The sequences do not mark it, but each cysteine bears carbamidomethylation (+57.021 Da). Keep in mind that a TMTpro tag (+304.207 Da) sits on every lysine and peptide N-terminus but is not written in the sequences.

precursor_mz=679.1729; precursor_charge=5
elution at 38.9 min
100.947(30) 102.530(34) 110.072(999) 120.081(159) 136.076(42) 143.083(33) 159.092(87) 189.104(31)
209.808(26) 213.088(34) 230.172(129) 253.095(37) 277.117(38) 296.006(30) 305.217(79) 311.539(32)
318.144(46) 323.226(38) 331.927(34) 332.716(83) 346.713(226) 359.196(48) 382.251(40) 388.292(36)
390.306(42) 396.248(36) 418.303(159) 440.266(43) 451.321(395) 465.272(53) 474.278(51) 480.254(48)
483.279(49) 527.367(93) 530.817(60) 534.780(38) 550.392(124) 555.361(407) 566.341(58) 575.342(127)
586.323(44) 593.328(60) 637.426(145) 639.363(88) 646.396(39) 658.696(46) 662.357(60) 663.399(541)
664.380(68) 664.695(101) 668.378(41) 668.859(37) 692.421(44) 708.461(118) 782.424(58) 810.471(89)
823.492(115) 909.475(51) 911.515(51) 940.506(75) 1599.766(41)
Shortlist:
- LHHVSSLAWLDEHTLVTTSHDASVK (99%)
Molecular formula: C139[13C]14H241N37[15N]4O45; Calculated monoisotopic mass: 3390.8181 Da; Bonds covered: 12 of 24
Matched peaks: 110.07: imm. H, 159.09: imm. W, 253.10: HD internal, 305.22: cleaved tag, 346.71: b3 2+, 359.20: SSLA internal, 390.31: a1, 396.25: b4 2+, 418.30: b1, 451.32: y1, 474.28: b6-H2O 2+, 483.28: b6 2+, 527.37: a2, 530.82: b7-H2O 2+, 550.39: y2, 555.36: b2, 566.34: b8-H2O 2+, 575.34: b8 2+, 637.43: y3, 668.38: b9 2+, 692.42: b3, 708.46: y4, 823.49: y5

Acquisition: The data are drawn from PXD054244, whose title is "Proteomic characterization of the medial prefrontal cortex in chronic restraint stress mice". Sample organism: Mus musculus. Conditions of this sample: material: medial prefrontal cortex. Proteins were cut into peptides with trypsin. The peptides were measured on Orbitrap Fusion Lumos.